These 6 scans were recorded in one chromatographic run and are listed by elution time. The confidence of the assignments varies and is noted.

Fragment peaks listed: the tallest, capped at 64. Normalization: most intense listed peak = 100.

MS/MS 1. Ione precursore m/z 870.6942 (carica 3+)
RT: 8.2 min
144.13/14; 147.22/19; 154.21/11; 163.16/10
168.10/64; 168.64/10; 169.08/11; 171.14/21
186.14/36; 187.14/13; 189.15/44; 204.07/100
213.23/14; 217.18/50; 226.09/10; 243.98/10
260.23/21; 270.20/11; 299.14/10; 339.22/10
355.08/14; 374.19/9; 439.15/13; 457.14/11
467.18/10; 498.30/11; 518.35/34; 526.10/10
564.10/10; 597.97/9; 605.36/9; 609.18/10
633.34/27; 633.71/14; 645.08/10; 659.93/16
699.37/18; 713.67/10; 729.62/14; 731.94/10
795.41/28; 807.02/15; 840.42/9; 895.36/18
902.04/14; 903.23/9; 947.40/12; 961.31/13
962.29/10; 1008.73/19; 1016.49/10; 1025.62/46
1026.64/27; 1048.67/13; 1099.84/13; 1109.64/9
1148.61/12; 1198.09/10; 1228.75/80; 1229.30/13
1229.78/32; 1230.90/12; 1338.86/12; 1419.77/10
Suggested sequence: SENDNENESEREETGQEN[Deamidated]GNSIK
Estimated confidence: 90%
Backbone bonds with an ion: 8 of 22 | Species: Apis mellifera
Assignments:
144.13/14 (?); 147.22/19 (y1); 154.21/11 (?); 163.16/10 (?)
168.10/64 (?); 168.64/10 (?); 169.08/11 (?); 171.14/21 (?)
186.14/36 (?); 187.14/13 (?); 189.15/44 (a2); 204.07/100 (?)
213.23/14 (?); 217.18/50 (b2); 226.09/10 (?); 243.98/10 (?)
260.23/21 (y2); 270.20/11 (?); 299.14/10 (?); 339.22/10 (?)
355.08/14 (?); 374.19/9 (?); 439.15/13 (?); 457.14/11 (?)
467.18/10 (?); 498.30/11 (?); 518.35/34 (y5); 526.10/10 (?)
564.10/10 (?); 597.97/9 (?); 605.36/9 (?); 609.18/10 (?)
633.34/27 (y6); 633.71/14 (?); 645.08/10 (?); 659.93/16 (?)
699.37/18 (?); 713.67/10 (?); 729.62/14 (?); 731.94/10 (y13(2+))
795.41/28 (?); 807.02/15 (?); 840.42/9 (?); 895.36/18 (?)
902.04/14 (?); 903.23/9 (?); 947.40/12 (y9); 961.31/13 (?)
962.29/10 (?); 1008.73/19 (?); 1016.49/10 (?); 1025.62/46 (?)
1026.64/27 (?); 1048.67/13 (y10); 1099.84/13 (?); 1109.64/9 (?)
1148.61/12 (?); 1198.09/10 (?); 1228.75/80 (?); 1229.30/13 (?)
1229.78/32 (?); 1230.90/12 (?); 1338.86/12 (?); 1419.77/10 (?)

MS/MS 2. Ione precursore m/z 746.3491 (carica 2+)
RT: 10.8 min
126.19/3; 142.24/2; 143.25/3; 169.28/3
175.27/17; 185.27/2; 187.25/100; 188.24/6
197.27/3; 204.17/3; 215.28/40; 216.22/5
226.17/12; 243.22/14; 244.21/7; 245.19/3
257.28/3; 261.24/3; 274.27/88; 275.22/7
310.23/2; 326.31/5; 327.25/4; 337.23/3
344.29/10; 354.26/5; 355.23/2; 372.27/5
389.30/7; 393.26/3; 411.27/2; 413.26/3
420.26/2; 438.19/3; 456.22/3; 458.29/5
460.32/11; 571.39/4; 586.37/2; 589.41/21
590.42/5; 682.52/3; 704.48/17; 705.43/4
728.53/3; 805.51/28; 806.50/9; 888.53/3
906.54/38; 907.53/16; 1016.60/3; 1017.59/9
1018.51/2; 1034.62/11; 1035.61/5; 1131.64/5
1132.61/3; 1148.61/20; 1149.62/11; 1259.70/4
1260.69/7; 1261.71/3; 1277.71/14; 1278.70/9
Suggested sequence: TLENQTTDEADVR
Estimated confidence: 99%
Backbone bonds with an ion: 11 of 12 | Species: Apis mellifera
Assignments:
126.19/3 (?); 142.24/2 (?); 143.25/3 (?); 169.28/3 (?)
175.27/17 (y1); 185.27/2 (?); 187.25/100 (a2); 188.24/6 (?)
197.27/3 (b2-H2O); 204.17/3 (?); 215.28/40 (b2); 216.22/5 (?)
226.17/12 (?); 243.22/14 (?); 244.21/7 (?); 245.19/3 (?)
257.28/3 (y2-NH3); 261.24/3 (?); 274.27/88 (y2); 275.22/7 (?)
310.23/2 (?); 326.31/5 (b3-H2O); 327.25/4 (?); 337.23/3 (?)
344.29/10 (b3); 354.26/5 (?); 355.23/2 (?); 372.27/5 (y3-NH3)
389.30/7 (y3); 393.26/3 (?); 411.27/2 (?); 413.26/3 (?)
420.26/2 (?); 438.19/3 (?); 456.22/3 (?); 458.29/5 (b4)
460.32/11 (y4); 571.39/4 (y5-H2O); 586.37/2 (b5); 589.41/21 (y5)
590.42/5 (y5 isotope); 682.52/3 (?); 704.48/17 (y6); 705.43/4 (y6 isotope)
728.53/3 (?); 805.51/28 (y7); 806.50/9 (y7 isotope); 888.53/3 (y8-H2O)
906.54/38 (y8); 907.53/16 (y8 isotope); 1016.60/3 (y9-H2O); 1017.59/9 (y9-NH3)
1018.51/2 (y9-NH3 isotope); 1034.62/11 (y9); 1035.61/5 (y9 isotope); 1131.64/5 (y10-NH3)
1132.61/3 (y10-NH3 isotope); 1148.61/20 (y10); 1149.62/11 (y10 isotope); 1259.70/4 (y11-H2O)
1260.69/7 (y11-NH3); 1261.71/3 (y11-NH3 isotope); 1277.71/14 (y11); 1278.70/9 (y11 isotope)

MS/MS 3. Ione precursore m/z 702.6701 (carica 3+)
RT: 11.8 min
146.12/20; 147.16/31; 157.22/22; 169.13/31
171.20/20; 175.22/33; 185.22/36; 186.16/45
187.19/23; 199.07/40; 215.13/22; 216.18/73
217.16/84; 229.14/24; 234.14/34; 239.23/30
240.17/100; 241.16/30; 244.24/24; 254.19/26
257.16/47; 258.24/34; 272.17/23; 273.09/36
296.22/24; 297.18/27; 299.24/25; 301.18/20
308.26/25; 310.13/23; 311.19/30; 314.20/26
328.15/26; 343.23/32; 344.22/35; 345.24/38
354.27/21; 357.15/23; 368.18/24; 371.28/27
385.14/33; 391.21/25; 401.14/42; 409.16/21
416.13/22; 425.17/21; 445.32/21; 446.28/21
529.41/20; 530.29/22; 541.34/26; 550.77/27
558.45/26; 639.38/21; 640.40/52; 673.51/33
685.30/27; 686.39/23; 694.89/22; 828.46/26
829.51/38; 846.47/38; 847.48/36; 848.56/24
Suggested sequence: none found

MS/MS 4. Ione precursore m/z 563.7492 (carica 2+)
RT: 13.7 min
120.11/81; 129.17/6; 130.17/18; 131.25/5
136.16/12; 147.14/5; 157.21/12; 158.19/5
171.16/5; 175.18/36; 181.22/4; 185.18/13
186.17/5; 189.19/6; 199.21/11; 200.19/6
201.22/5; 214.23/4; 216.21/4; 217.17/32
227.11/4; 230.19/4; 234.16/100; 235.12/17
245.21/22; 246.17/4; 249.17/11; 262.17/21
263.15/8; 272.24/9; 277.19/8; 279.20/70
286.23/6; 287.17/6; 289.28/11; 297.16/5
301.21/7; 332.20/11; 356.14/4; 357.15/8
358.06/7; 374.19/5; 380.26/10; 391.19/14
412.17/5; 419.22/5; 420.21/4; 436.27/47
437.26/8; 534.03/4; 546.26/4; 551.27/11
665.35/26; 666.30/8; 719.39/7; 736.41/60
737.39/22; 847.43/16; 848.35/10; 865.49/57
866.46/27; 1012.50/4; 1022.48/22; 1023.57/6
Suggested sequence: NFEANDFNR
Estimated confidence: 99%
Backbone bonds with an ion: 8 of 8 | Species: Apis mellifera
Assignments:
120.11/81 (imm. F); 129.17/6 (?); 130.17/18 (?); 131.25/5 (?)
136.16/12 (?); 147.14/5 (?); 157.21/12 (y1-H2O); 158.19/5 (?)
171.16/5 (?); 175.18/36 (y1); 181.22/4 (?); 185.18/13 (?)
186.17/5 (?); 189.19/6 (?); 199.21/11 (?); 200.19/6 (?)
201.22/5 (?); 214.23/4 (?); 216.21/4 (?); 217.17/32 (?)
227.11/4 (?); 230.19/4 (?); 234.16/100 (a2); 235.12/17 (?)
245.21/22 (b2-NH3); 246.17/4 (?); 249.17/11 (?); 262.17/21 (b2)
263.15/8 (?); 272.24/9 (y2-NH3); 277.19/8 (?); 279.20/70 (?)
286.23/6 (?); 287.17/6 (?); 289.28/11 (y2); 297.16/5 (?)
301.21/7 (?); 332.20/11 (?); 356.14/4 (?); 357.15/8 (?)
358.06/7 (?); 374.19/5 (b3-NH3); 380.26/10 (?); 391.19/14 (b3)
412.17/5 (?); 419.22/5 (y3-NH3); 420.21/4 (?); 436.27/47 (y3)
437.26/8 (y3 isotope); 534.03/4 (?); 546.26/4 (?); 551.27/11 (y4)
665.35/26 (y5); 666.30/8 (y5 isotope); 719.39/7 (y6-NH3); 736.41/60 (y6)
737.39/22 (y6 isotope); 847.43/16 (y7-H2O); 848.35/10 (?); 865.49/57 (y7)
866.46/27 (y7 isotope); 1012.50/4 (y8); 1022.48/22 (?); 1023.57/6 (?)

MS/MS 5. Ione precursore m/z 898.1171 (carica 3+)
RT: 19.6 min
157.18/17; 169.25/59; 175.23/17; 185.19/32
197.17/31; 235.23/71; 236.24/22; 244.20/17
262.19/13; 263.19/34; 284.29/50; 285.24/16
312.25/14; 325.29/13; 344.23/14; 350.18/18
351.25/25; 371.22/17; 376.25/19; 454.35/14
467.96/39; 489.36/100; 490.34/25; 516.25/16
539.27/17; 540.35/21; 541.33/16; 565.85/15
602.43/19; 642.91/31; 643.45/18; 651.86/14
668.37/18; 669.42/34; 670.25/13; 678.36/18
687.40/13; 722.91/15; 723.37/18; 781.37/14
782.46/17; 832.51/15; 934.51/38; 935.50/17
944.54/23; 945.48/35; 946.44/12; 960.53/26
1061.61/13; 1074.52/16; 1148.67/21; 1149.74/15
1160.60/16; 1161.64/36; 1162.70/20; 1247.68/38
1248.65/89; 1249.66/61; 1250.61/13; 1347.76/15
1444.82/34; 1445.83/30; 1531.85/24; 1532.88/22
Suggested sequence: SQTHTHNQPVATAAVSTGATELPSSAK as its M+1 isotope
Estimated confidence: 99%
Backbone bonds with an ion: 13 of 26 | Species: Apis mellifera
Assignments:
157.18/17 (?); 169.25/59 (?); 175.23/17 (?); 185.19/32 (?)
197.17/31 (?); 235.23/71 (?); 236.24/22 (?); 244.20/17 (?)
262.19/13 (?); 263.19/34 (?); 284.29/50 (?); 285.24/16 (?)
312.25/14 (?); 325.29/13 (?); 344.23/14 (?); 350.18/18 (?)
351.25/25 (?); 371.22/17 (?); 376.25/19 (?); 454.35/14 (b4)
467.96/39 (b8(2+)); 489.36/100 (y5); 490.34/25 (y5 isotope); 516.25/16 (b9(2+))
539.27/17 (?); 540.35/21 (?); 541.33/16 (?); 565.85/15 (b10(2+))
602.43/19 (y6); 642.91/31 (?); 643.45/18 (?); 651.86/14 (b12(2+))
668.37/18 (?); 669.42/34 (?); 670.25/13 (?); 678.36/18 (b13-H2O(2+))
687.40/13 (b13(2+)); 722.91/15 (b14(2+)); 723.37/18 (?); 781.37/14 (y17(2+))
782.46/17 (?); 832.51/15 (y8); 934.51/38 (b8); 935.50/17 (b8 isotope)
944.54/23 (?); 945.48/35 (?); 946.44/12 (?); 960.53/26 (y10)
1061.61/13 (y11); 1074.52/16 (?); 1148.67/21 (y12); 1149.74/15 (y12 isotope)
1160.60/16 (?); 1161.64/36 (?); 1162.70/20 (?); 1247.68/38 (y13)
1248.65/89 (?); 1249.66/61 (?); 1250.61/13 (?); 1347.76/15 (?)
1444.82/34 (b14); 1445.83/30 (b14 isotope); 1531.85/24 (?); 1532.88/22 (?)

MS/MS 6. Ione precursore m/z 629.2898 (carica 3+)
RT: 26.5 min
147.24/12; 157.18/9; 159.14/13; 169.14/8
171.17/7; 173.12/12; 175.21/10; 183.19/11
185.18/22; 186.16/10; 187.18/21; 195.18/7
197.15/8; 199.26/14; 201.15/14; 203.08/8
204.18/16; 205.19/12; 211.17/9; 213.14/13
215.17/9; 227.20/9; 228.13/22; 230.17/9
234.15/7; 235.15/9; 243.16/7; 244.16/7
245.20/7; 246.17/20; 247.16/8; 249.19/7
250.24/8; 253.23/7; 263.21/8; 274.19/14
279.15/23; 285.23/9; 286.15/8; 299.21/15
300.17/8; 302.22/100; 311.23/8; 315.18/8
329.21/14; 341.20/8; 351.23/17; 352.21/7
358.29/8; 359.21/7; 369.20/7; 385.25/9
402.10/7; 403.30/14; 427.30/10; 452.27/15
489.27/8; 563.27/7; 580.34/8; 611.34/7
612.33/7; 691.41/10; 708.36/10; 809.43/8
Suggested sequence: SWQTSGSDDLTQQTFGK
Estimated confidence: 99%
Backbone bonds with an ion: 9 of 16
Assignments:
147.24/12 (y1); 157.18/9 (?); 159.14/13 (imm. W); 169.14/8 (?)
171.17/7 (?); 173.12/12 (?); 175.21/10 (?); 183.19/11 (?)
185.18/22 (?); 186.16/10 (?); 187.18/21 (y2-NH3); 195.18/7 (?)
197.15/8 (?); 199.26/14 (?); 201.15/14 (?); 203.08/8 (?)
204.18/16 (y2); 205.19/12 (?); 211.17/9 (?); 213.14/13 (?)
215.17/9 (?); 227.20/9 (?); 228.13/22 (?); 230.17/9 (?)
234.15/7 (?); 235.15/9 (?); 243.16/7 (?); 244.16/7 (?)
245.20/7 (?); 246.17/20 (a2); 247.16/8 (?); 249.19/7 (?)
250.24/8 (?); 253.23/7 (?); 263.21/8 (?); 274.19/14 (b2)
279.15/23 (?); 285.23/9 (?); 286.15/8 (?); 299.21/15 (?)
300.17/8 (?); 302.22/100 (?); 311.23/8 (?); 315.18/8 (?)
329.21/14 (?); 341.20/8 (?); 351.23/17 (y3); 352.21/7 (?)
358.29/8 (?); 359.21/7 (?); 369.20/7 (?); 385.25/9 (?)
402.10/7 (b3); 403.30/14 (?); 427.30/10 (?); 452.27/15 (y4)
489.27/8 (?); 563.27/7 (y5-NH3); 580.34/8 (y5); 611.34/7 (y11-H2O(2+))
612.33/7 (?); 691.41/10 (y6-NH3); 708.36/10 (y6); 809.43/8 (y7)

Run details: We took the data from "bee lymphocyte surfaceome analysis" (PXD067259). Sample origin: Apis mellifera. The study maps the cell surface proteome (surfaceome) of honey bee hemocytes to catalogue proteins that mediate immune cell interactions. Hemocytes were shaved with trypsin to release surface peptides, which were analysed by shotgun proteomics alongside transcriptomics. Proteolysis: trypsin. Fragment spectra were generated by HCD and measured on Orbitrap Exploris 240. Fragment m/z values are accurate only to about 0.5.